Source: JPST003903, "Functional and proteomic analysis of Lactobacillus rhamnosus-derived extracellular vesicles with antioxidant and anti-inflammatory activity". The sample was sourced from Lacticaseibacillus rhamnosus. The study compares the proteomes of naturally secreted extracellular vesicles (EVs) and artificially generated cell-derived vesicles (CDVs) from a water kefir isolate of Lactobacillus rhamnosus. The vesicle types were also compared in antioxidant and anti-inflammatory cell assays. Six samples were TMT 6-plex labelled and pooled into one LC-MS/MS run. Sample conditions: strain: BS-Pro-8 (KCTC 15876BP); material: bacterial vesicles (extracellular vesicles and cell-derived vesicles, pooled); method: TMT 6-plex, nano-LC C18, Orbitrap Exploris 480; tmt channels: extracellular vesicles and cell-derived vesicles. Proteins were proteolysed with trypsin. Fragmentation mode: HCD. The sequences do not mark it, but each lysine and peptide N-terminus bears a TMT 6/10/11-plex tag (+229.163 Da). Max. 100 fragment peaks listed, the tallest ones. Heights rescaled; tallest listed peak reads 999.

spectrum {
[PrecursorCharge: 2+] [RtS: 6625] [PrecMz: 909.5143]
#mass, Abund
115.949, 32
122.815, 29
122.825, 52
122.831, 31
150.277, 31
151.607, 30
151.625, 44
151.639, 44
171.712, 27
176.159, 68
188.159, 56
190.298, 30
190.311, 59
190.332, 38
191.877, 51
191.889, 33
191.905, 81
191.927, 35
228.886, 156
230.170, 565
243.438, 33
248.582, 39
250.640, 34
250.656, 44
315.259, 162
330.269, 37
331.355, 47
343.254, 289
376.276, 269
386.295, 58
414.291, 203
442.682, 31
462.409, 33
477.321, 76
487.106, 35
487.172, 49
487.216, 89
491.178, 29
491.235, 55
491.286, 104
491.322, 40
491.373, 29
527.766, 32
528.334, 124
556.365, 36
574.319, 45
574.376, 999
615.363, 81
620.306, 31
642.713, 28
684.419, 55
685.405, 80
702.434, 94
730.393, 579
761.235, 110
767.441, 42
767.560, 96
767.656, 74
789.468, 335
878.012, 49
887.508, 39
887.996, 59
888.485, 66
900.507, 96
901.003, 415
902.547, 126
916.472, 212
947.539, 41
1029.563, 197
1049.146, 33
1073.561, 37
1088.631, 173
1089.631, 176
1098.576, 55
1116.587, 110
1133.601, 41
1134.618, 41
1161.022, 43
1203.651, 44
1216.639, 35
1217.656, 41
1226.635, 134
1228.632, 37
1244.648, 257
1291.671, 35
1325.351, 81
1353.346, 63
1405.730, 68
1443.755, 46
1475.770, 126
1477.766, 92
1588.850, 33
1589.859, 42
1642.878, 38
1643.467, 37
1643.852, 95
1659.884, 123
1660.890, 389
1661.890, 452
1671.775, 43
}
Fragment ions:
376.276: y1
477.321: y2
574.376: y3
702.434: y4
789.468: y5
902.547: y6
1088.631: y7
1203.651: y8
1475.770: y11
343.254: b1
414.291: b2
528.334: b3
615.363: b4
730.393: b5
916.472: b6
1029.563: b7
1116.587: b8
1244.648: b9
556.365: y3-H2O
684.419: y4-H2O
685.405: y4-NH3
1098.576: b8-H2O
1226.635: b9-H2O
315.259: a1
386.295: a2
900.507: parent-H2O++
901.003: parent-NH3++
230.170: whole tag
1089.631: y7 13C
Candidate: LANSDWLSQPTK [99%]
Mods: only the fixed ones
Elemental formula: C76[13C]8H134N18[15N]2O24
Error: +2.8 ppm
Matched intensity: 59%
Bond coverage: 11 of 11
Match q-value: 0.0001
Precursor neutral mass: 1817.014 Da
Order not shown by the fragments: none